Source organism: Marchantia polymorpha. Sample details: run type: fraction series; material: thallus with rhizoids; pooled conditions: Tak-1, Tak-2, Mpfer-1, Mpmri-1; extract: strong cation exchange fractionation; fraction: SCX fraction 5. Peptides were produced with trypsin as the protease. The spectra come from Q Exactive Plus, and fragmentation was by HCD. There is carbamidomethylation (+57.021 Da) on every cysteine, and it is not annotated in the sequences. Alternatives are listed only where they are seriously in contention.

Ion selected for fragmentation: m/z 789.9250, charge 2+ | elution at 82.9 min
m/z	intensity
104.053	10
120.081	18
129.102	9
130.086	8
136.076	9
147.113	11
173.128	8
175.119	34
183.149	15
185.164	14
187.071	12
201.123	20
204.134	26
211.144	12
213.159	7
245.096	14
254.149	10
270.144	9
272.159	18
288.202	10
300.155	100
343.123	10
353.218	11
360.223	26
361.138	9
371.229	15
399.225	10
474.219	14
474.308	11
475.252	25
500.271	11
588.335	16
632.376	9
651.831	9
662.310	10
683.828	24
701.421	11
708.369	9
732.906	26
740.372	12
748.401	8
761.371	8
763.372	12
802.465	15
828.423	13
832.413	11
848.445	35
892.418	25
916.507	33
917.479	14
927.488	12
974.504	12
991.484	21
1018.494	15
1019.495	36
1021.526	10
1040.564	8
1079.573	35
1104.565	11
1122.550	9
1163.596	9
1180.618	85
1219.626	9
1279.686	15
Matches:
#1 ADLVTYNTLIDGVGK | secure, 99%
PTMs: none
Intensity explained: 50%
Bond coverage: 12 of 14
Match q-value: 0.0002
Stretches of unproven order: A1-D2, G12-V13
Marked peaks:
  300.155 b(3)
  1180.618 y(11)
  1079.573 y(10)
  916.507 y(9)
  204.134 y(2)
  360.223 y(4)
  475.252 y(5)
  201.123 internal-VT
  272.159 a(3)
  588.335 y(6)
  1279.686 y(12)
  371.229 a(4)
  802.465 y(8)
  185.164 internal-LV-CO
  187.071 b(2)
  147.113 y(1)
  500.271 b(5)
  701.421 y(7)
  399.225 b(4)
  129.102 y(1)-H2O
  136.076 imm(Y)
  1219.626 b(11)
  1163.596 y(11)-NH3
  130.086 y(1)-NH3
  173.128 internal-VT-CO
  213.159 internal-LV